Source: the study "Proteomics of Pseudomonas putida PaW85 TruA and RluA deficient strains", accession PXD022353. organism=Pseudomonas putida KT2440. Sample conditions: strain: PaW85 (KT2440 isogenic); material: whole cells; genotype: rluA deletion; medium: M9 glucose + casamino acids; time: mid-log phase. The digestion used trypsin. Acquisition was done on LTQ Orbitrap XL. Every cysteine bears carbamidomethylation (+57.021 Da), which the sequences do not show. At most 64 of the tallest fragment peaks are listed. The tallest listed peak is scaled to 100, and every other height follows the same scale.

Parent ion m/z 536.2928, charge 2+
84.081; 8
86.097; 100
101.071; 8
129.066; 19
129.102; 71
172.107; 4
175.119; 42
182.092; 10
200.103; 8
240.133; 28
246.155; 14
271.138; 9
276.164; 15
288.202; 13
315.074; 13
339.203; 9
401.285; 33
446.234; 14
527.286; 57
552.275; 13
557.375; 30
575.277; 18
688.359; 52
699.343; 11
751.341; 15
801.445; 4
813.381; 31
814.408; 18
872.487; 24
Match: QAAILEAEAR (high, 99%)
PTMs: none | Elemental formula: C45H78N14O16 | Precursor mass error: -0.9 ppm | Intensity explained: 53% | Bonds covered: 7 of 9 | Measured neutral mass: 1070.571 Da | Residues whose order the peaks leave open: Q1-A2, A7-E8
Peak identities:
- 86.097: immonium L/I
- 101.071: a1
- 172.107: a2
- 175.119: y1
- 182.092: b2-H2O
- 200.103: b2
- 246.155: y2
- 271.138: b3
- 446.234: y4
- 527.286: prec-H2O++
- 575.277: y5
- 688.359: y6
- 801.445: y7
- 872.487: y8